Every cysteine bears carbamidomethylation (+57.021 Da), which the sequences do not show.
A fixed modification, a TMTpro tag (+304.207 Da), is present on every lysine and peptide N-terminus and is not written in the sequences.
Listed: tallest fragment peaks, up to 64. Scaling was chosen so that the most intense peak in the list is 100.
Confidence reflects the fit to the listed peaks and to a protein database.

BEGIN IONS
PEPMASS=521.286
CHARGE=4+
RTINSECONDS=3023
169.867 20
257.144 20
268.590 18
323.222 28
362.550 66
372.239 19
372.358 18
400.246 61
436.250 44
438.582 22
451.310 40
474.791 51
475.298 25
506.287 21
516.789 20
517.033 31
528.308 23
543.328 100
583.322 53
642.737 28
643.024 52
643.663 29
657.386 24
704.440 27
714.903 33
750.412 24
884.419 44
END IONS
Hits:
1) MFADDLHNLNKR: very high
Chemical formula: C79[13C]14H150N22[15N]4O25S
Calculated monoisotopic mass: 2081.1337 Da
Share of listed intensity explained: 61%
Bond coverage: 7 of 11
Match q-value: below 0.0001
Taxon: Homo sapiens
Order not fixed by the main ion series: N8-R12
Peak identities:
* 543.33 = y6²⁺
* 362.55 = y6³⁺
* 400.25 = y7³⁺
* 583.32 = b2
* 474.79 = y5²⁺
* 436.25 = b1
* 884.42 = b5
* 714.90 = y9²⁺
* 517.03 = precursor-NH3⁴⁺
* 704.44 = y3-NH3
* 657.39 = y8²⁺
* 750.41 = y10²⁺
* 516.79 = precursor-H2O⁴⁺

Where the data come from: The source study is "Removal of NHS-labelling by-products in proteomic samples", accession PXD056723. Organisms in this study: Homo sapiens and Bos taurus. Experimental condition: strain: Expi293; material: cell line tryptic peptides; treatment: Tris quench. Digestion: trypsin. Acquisition details: instrument Orbitrap Ascend, fragmentation HCD.